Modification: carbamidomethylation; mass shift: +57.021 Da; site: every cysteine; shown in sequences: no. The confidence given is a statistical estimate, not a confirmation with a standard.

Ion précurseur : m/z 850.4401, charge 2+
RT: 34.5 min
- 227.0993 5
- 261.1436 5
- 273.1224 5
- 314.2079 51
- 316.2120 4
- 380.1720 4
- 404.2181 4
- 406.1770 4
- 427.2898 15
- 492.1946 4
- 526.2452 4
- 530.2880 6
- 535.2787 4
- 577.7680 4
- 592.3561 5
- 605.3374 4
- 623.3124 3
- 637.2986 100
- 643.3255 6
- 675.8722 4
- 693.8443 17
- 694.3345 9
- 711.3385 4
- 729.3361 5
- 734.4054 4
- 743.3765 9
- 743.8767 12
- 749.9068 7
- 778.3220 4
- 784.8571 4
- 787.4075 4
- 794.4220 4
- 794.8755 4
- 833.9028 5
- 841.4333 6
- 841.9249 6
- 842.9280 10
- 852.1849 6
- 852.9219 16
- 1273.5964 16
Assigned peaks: y11 (1273.5964), y11++ (637.2986), y12++ (693.8443), y13++ (743.3765), b3 (314.2079), b4 (427.2898), precursor-H2O++ (841.4333), precursor-NH3++ (841.9249), y13++ isotope (743.8767)
Best candidate: TIVIPGNHDWYSGIK - 0.60; alternatively something else - 0.40

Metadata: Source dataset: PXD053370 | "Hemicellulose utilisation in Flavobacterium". The origin of the sample is Flavobacterium sp. F52. Sample details: material: whole cells; medium: minimal A medium with glucose. The protease used was trypsin. Instrument | Orbitrap Fusion.